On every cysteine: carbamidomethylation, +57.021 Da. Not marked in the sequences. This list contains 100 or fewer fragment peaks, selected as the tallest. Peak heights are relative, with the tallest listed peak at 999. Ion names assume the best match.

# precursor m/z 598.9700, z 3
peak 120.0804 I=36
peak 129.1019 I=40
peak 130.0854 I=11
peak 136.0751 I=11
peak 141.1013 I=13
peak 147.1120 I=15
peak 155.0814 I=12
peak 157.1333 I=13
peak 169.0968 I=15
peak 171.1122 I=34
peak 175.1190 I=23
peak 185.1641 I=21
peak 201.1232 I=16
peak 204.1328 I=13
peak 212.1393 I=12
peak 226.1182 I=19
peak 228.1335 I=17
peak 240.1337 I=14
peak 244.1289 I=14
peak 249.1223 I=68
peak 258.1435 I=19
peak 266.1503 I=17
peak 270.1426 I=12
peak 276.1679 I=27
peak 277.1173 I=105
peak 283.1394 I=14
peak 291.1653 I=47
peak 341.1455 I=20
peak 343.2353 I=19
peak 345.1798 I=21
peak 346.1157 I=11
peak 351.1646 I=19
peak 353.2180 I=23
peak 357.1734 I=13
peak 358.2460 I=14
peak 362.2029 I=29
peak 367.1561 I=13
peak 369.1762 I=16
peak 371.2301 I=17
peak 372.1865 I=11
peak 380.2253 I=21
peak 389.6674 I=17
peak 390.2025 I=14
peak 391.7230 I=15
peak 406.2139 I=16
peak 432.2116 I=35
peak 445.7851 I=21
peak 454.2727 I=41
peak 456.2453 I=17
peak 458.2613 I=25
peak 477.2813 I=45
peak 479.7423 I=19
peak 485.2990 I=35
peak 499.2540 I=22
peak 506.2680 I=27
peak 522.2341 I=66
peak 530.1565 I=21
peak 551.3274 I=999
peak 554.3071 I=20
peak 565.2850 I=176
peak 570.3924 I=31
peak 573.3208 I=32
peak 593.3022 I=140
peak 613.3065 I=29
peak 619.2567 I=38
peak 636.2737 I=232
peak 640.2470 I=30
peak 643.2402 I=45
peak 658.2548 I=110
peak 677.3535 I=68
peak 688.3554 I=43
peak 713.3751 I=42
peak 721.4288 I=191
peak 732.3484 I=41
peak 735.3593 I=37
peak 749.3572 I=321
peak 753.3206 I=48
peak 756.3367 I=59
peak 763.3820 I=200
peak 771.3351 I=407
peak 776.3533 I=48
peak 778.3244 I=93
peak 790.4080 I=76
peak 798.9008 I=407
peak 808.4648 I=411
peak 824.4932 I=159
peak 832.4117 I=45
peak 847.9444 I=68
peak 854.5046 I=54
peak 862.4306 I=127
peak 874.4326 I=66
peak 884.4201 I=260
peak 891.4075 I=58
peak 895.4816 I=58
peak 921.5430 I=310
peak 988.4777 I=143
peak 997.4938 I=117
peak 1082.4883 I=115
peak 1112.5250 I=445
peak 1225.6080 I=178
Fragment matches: none made
Peptide: no reliable match

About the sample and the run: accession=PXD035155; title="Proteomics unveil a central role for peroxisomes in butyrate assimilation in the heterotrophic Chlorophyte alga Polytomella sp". Material from Polytomella sp. SAG 198.80 was analysed. The protein sample was treated with trypsin for digestion. For these measurements the instrument was Q Exactive HF.